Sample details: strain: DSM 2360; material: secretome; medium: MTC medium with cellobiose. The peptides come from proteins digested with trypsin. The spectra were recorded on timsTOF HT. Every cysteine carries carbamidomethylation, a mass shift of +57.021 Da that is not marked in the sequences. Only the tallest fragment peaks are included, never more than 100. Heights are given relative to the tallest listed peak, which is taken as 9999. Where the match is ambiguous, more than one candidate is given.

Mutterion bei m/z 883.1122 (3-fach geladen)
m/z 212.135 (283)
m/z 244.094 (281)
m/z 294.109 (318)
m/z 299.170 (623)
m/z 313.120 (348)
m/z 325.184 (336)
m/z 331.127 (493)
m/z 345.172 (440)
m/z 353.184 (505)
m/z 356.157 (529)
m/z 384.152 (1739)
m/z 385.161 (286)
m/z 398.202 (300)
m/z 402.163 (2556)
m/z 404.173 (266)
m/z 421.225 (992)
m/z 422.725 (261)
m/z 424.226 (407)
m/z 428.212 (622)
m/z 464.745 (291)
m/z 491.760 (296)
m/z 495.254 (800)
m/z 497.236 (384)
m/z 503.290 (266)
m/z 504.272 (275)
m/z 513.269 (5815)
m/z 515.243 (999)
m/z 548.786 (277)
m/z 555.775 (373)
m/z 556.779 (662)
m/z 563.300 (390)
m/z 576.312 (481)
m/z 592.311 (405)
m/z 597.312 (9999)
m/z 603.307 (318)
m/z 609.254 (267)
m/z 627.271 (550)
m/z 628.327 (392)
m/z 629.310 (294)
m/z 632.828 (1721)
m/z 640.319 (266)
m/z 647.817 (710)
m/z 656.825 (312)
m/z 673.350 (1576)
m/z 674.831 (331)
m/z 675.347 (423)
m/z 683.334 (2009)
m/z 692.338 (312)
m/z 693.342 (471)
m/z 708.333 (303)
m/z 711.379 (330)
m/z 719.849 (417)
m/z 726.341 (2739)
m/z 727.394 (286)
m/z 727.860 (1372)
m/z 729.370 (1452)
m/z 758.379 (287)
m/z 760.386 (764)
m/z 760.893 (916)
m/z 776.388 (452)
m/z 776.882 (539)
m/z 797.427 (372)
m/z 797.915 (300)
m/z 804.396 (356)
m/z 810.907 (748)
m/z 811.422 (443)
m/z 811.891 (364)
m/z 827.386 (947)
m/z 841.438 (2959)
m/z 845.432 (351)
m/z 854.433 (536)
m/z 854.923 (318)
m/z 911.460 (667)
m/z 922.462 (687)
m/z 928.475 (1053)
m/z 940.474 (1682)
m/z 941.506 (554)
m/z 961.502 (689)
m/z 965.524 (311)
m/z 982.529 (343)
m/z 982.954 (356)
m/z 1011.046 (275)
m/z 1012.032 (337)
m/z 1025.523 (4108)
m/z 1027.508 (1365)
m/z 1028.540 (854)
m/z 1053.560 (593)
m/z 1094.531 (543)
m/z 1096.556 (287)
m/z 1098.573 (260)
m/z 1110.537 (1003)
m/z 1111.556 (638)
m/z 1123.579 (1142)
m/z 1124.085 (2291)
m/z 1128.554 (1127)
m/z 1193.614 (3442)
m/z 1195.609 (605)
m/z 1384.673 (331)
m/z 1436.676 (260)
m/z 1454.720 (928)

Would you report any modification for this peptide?
No modification to report.

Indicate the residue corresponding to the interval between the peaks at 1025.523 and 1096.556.
The residue mass of alanine (A) is 71.037, which matches the gap of 71.033.

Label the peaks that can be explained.
244.094 b3 | 313.120 b4-18 | 331.127 b4 | 353.184 internal PAPS | 384.152 b5-18 | 402.163 b5 | 421.225 y8^2+ | 464.745 y9^2+ | 495.254 internal PSAAPA | 513.269 y10^2+ | 548.786 y11^2+ | 597.312 y12^2+ | 609.254 b7-18 | 627.271 b7 | 632.828 y13^2+ | 673.350 y6 | 708.333 b8-18 | 726.341 b8 | 760.386 y16^2+ | 760.893 y16^2+ isotope | 810.907 y17^2+ | 827.386 b9 | 841.438 y8 | 845.432 y18-18^2+ | 854.433 y18^2+ | 911.460 y9-17 | 922.462 b10-18 | 928.475 y9 | 940.474 b10 | 961.502 y20^2+ | 1011.046 y21^2+ | 1025.523 y10 | 1027.508 b11 | 1096.556 y11 | 1110.537 b12-18 | 1123.579 y23^2+ | 1124.085 y23^2+ isotope | 1128.554 b12 | 1193.614 y12 | 1436.676 b16-18 | 1454.720 b16

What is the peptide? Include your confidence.
DGASAPQVTLSTPSAAPAPSPAPAQETK [high]

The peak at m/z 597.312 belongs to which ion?
The signal at m/z 597.312 corresponds to y12^2+, namely the last 12 residues (PAPSPAPAQETK), charge 2+.

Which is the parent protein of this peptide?
Biotin/lipoyl attachment domain-containing protein (Cthe_0700, A3DDA6), residues 22 to 49.